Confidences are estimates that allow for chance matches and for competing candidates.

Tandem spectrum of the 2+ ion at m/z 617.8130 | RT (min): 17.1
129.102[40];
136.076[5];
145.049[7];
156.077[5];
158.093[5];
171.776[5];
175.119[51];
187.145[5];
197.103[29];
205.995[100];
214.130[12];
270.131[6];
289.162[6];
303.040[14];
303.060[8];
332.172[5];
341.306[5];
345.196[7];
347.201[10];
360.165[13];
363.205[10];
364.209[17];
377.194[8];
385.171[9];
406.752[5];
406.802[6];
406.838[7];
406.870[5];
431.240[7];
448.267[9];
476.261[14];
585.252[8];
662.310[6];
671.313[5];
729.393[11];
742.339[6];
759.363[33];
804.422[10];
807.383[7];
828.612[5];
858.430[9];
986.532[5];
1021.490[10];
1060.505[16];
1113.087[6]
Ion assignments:
mz,ion
175.119,y1
662.310,y6
759.363,y7
858.430,y8
1021.490,y9
214.130,b2
377.194,b3
476.261,b4
1060.505,b10
158.093,y1-NH3
742.339,y7-NH3
197.103,b2-NH3
360.165,b3-NH3
448.267,a4
585.252,int(PPSSTD)
136.076,immonium Y
Leading candidate: GRYVPPSSTDR (prob. 0.99)
Modifications: none | Theoretical neutral mass: 1233.6102 Da | Share of listed intensity explained: 41% | Organism: Homo sapiens | Observed mass: 1233.611 Da | Termini: one end was not made by the enzyme

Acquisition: Sample: Homo sapiens. Recorded for this sample: material: organoid conditioned medium; treatment: forskolin; dose: 10 µM; time: 24 h secretion after 5 days differentiation; extract: 10 kDa filtrate, endogenous peptides. Enzymatic digestion was performed using trypsin. Precursors were fragmented using HCD; instrument: Q Exactive HF.